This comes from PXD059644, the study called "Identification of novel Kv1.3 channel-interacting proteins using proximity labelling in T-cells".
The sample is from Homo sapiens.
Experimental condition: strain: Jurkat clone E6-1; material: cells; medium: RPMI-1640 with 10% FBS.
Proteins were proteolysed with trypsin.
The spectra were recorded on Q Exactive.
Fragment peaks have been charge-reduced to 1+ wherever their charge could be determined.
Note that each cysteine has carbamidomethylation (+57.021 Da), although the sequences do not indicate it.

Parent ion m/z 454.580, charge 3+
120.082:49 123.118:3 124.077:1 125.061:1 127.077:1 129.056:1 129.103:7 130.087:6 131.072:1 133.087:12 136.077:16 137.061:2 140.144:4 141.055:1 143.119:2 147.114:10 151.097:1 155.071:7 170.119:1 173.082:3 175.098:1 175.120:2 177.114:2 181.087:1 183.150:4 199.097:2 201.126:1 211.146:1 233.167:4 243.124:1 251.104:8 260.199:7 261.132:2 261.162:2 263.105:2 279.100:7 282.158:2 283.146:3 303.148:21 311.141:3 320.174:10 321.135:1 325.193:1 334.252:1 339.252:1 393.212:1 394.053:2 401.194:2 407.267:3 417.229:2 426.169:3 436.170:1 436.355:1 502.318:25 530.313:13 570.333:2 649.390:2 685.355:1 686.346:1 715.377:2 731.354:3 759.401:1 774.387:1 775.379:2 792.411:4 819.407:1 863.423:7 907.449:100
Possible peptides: {"YRPLFDYFLK": 0.99}
PTMs: none
Molecular formula: C69H96N14O15
Theoretical neutral mass: 1360.7180 Da
Matched intensity: 45%
From protein: Isoleucine--tRNA ligase, cytoplasmic (IARS1, P41252)
Protein positions: 289-298
Precursor neutral mass: 1360.718 Da
Order not fixed by the main ion series: Y1-R2
Ion assignments:
imm(F)	120.082
y1-H2O	129.103
y1-NH3	130.087
imm(Y)	136.077
y1	147.114
y2	260.199
b2-NH3	303.148
b2	320.174
y3	407.267
b3	417.229
FDY internal	426.169
a4	502.318
b4	530.313
y4	570.333
y5	685.355
b6-NH3	775.379
b6	792.411